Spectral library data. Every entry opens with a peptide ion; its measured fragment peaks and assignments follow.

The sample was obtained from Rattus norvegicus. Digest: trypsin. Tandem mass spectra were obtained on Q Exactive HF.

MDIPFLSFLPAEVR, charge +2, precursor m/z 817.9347
peak 110.071 5
peak 120.081 51 F immonium
peak 136.076 13
peak 159.092 6
peak 175.119 14 y1
peak 201.123 5 int LS
peak 217.134 46 int PF-CO
peak 219.080 7 a2
peak 230.170 12
peak 245.129 48 int PF
peak 247.075 27 b2
peak 261.157 5
peak 274.188 18 y2
peak 298.141 9 int PAE
peak 305.215 15
peak 348.257 23
peak 358.213 17 int IPF
peak 388.288 5
peak 390.304 9
peak 404.283 8
peak 418.299 27
peak 427.234 7
peak 445.245 5 int PFLS
peak 451.320 36
peak 489.336 12
peak 508.342 6
peak 522.357 9
peak 548.374 7
peak 554.294 12 y5-NH3
peak 563.314 13
peak 564.404 14
peak 571.320 46 y5
peak 590.383 8
peak 604.280 5 b5
peak 609.389 8
peak 616.435 6
peak 617.395 7
peak 676.398 9
peak 677.488 6
peak 684.405 24 y6
peak 703.470 5
peak 730.478 10
peak 737.362 16
peak 759.432 10
peak 760.453 5
peak 767.394 7
peak 777.443 10
peak 831.473 36 y7
peak 836.428 9
peak 838.463 8
peak 843.563 9
peak 906.501 5
peak 918.505 100 y8
peak 927.559 9
peak 938.525 5
peak 945.569 12
peak 994.522 14
peak 1031.590 65 y9
peak 1065.574 8
peak 1081.533 5
peak 1092.639 16
peak 1107.606 5
peak 1178.657 45 y10
peak 1275.711 78 y11
Conf.: high

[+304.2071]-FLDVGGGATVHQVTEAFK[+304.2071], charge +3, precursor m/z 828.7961
peak 110.071 88 H immonium
peak 120.081 16 F immonium
peak 155.093 9
peak 230.170 15
peak 233.180 6
peak 266.125 20 int HQ
peak 305.214 13 intact tag
peak 323.225 6
peak 365.193 10 int VHQ
peak 451.320 63 y1
peak 452.283 20 b1
peak 522.357 13
peak 565.367 11 b2
peak 598.388 45 y2
peak 609.389 12
peak 669.426 48 y3
peak 679.874 37 b11 2+
peak 680.395 58 b3
peak 696.422 11
peak 779.463 43 b4
peak 798.468 34 y4
peak 807.410 5
peak 836.484 32 b5
peak 893.504 25 b6
peak 899.517 95 y5
peak 899.977 6 b15-NH3 2+
peak 950.527 45 b7
peak 998.585 70 y6
peak 1021.564 41 b8
peak 1058.510 6
peak 1078.584 8
peak 1104.601 52 b9-H2O
peak 1108.631 6 y7-H2O
peak 1109.620 13 y7-NH3
peak 1122.612 67 b9
peak 1126.644 38 y7
peak 1177.654 6
peak 1193.686 9 a10
peak 1203.671 41 b10-H2O
peak 1221.681 55 b10
peak 1228.666 7
peak 1263.703 51 y8
peak 1330.745 13 a11
peak 1358.741 8 b11
peak 1375.766 50
peak 1458.804 19 a12
peak 1468.790 6 b12-H2O
peak 1486.798 100 b12
peak 1585.866 38 b13
peak 1657.910 11
peak 1668.901 15 b14-H2O
peak 1686.913 12 b14
peak 1705.916 9 y14
peak 1804.988 10 y15
peak 1815.958 18 b15
peak 1887.001 17 b16
peak 2033.095 6 y17
peak 2306.217 12
peak 2311.235 17
peak 2324.239 39
peak 2328.253 58
peak 2363.408 7
peak 2466.352 21
peak 2484.375 54 p
Conf.: high

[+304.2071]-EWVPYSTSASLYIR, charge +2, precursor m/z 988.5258
peak 110.071 7
peak 120.081 11
peak 136.076 8 Y immonium
peak 138.055 8
peak 159.092 4 W immonium
peak 175.119 16 y1
peak 183.149 3
peak 204.087 5
peak 230.170 13
peak 232.177 4
peak 233.180 6
peak 288.203 4 y2
peak 305.214 12 intact tag
peak 323.225 12
peak 388.288 4
peak 406.262 6 a1
peak 418.298 4
peak 433.252 3 y3-H2O
peak 434.257 36 b1
peak 450.318 4
peak 451.320 25
peak 465.245 5
peak 550.388 4
peak 581.325 8
peak 592.341 9 a2
peak 609.389 3
peak 620.336 36 b2
peak 637.420 6
peak 644.325 3
peak 691.409 14 a3
peak 694.409 7
peak 715.446 6
peak 719.405 42 b3
peak 762.378 9
peak 784.489 6
peak 823.454 8
peak 875.459 7
peak 880.474 9
peak 968.503 6
peak 970.531 9
peak 979.540 9
peak 997.532 4 y9
peak 999.580 7
peak 1065.570 5
peak 1154.667 7
peak 1160.597 4 y10
peak 1175.618 3
peak 1193.630 5
peak 1239.636 6 y11-H2O
peak 1257.648 100 y11
peak 1283.708 5
peak 1341.701 6
peak 1356.718 18 y12
peak 1542.794 23 y13
peak 1671.840 4
peak 1743.875 4
peak 1746.881 4
peak 1797.887 7
peak 1801.903 7
peak 1804.937 3
peak 1815.913 72
peak 1819.927 63
peak 1912.999 4
peak 1960.090 4
Conf.: high